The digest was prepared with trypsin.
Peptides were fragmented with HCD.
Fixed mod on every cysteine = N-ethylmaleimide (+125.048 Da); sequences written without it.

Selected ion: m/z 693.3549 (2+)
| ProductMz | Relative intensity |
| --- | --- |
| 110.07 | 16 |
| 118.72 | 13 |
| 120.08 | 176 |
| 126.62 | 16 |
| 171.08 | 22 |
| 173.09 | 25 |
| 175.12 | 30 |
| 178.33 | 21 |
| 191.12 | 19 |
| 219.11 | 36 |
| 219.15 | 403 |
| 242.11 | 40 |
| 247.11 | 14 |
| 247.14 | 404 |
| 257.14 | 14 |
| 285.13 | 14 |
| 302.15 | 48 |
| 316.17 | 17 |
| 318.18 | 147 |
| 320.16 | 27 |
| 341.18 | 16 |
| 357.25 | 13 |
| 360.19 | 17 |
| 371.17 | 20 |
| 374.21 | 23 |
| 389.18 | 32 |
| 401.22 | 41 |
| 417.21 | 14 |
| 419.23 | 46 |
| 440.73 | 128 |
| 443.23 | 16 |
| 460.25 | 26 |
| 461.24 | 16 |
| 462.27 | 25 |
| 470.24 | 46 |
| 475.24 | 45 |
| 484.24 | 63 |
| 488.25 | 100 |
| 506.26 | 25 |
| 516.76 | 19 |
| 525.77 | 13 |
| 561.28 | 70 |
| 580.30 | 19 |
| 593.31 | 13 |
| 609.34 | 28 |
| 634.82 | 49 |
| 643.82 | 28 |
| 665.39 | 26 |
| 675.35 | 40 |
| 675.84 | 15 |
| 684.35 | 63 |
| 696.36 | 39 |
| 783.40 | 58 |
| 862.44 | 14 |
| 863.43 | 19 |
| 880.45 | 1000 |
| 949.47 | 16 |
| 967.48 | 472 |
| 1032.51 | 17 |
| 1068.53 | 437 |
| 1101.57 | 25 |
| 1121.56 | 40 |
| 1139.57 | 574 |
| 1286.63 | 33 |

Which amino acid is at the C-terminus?
R, arginine.

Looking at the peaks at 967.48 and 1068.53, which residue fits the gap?
It works out to 101.05, which fits threonine (T) (residue mass 101.05).

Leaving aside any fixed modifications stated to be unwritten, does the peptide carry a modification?
The answer is no.

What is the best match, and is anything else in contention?
VFATSPSSFSSLR
Confidence in the match: very high, 99%
Also possible: -

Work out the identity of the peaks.
F immonium = 120.08, internal-AT = 173.09, y1 = 175.12, internal-FA-CO = 191.12, internal-FA = 219.11, a2 = 219.15, b2 = 247.14, internal-FAT-H2O = 302.15, b3 = 318.18, internal-FAT = 320.16, b4-H2O = 401.22, b4 = 419.23, y8^2 = 440.73, y4 = 462.27, y9-H2O^2 = 475.24, y9^2 = 484.24, b5-H2O = 488.25, b5 = 506.26, y10-H2O^2 = 525.77, y11-H2O^2 = 561.28, y5 = 609.34, y12-H2O^2 = 634.82, y12^2 = 643.82, precursor-H2O^2 = 684.35, y6 = 696.36, y7 = 783.40, y8-H2O = 862.44, y8-NH3 = 863.43, y8 = 880.45, y9-H2O = 949.47, y9 = 967.48, y10 = 1068.53, y11-H2O = 1121.56, y11 = 1139.57, y12 = 1286.63

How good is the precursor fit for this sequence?
Calculation gives m/z 693.3566, hence an error of -2.5 ppm.

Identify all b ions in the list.
b2, b3, b4 and b5.

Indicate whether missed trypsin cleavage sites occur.
Missed cleavages: none.

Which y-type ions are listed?
y1, y4, y5, y6, y7, y8, y9, y10, y11 and y12.